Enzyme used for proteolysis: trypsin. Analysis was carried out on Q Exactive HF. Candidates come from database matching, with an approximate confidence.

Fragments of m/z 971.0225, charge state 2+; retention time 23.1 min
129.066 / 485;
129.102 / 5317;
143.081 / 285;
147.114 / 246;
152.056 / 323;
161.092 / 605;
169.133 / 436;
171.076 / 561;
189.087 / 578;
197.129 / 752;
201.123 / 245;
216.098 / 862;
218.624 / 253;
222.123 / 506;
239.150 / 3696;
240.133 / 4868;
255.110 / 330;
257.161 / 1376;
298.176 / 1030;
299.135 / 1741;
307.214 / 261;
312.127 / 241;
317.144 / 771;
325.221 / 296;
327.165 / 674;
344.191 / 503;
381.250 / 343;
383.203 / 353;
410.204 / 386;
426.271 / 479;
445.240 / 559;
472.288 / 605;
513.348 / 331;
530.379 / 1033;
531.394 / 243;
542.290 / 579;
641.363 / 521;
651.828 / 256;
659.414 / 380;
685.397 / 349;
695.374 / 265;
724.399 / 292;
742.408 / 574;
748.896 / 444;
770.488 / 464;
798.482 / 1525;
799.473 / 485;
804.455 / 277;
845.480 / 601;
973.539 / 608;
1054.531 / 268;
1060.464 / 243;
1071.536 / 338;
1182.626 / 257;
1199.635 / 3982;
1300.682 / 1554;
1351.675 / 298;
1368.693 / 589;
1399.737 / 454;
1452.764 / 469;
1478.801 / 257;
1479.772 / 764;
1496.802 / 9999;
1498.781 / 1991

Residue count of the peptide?
Peptide length = 17 residues.

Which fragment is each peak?
147.114 is y1 +K | 530.379 is y4 +VRK | 659.414 is y5 +E | 845.480 is y7 +GE | 973.539 is y8 +Q | 1199.635 is y10 +PE | 1300.682 is y11 +T | 1399.737 is y12 +V | 1496.802 is y13 +P | 748.896 is y13(2+) | 189.087 is b2 +TS | 317.144 is b3 +Q | 445.240 is b4 +K | 542.290 is b5 +P | 641.363 is b6 +V | 742.408 is b7 +T | 129.102 is y1-H2O | 513.348 is y4-NH3 | 1182.626 is y10-NH3 | 1478.801 is y13-H2O | 1479.772 is y13-NH3 | 171.076 is b2-H2O | 299.135 is b3-H2O | 724.399 is b7-H2O | 161.092 is a2 | 169.133 is internal PV-CO | 197.129 is internal PV | 201.123 is internal VT | 216.098 is internal SQ | 257.161 is internal QK | 298.176 is internal PVT | 325.221 is internal KPV | 344.191 is internal SQK | 426.271 is internal KPVT

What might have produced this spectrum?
{"TSQKPVTPEQGEEVRKK": 0.99}

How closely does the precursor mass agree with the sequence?
m/z (calc) = 971.0236; error = -1.2 ppm.

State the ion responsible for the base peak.
The signal at m/z 1496.802 is annotated y13: the last 13 residues (PVTPEQGEEVRKK), charge 1+.

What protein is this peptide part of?
GTP-binding protein Rho1 (ABL_07138, A0A100INM1, Aspergillus niger), residues 134 to 150; the same sequence is also encoded elsewhere (other genes: 1).

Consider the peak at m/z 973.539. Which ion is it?
Peak m/z 973.539 -> y8: the last 8 residues (QGEEVRKK), charge 1+.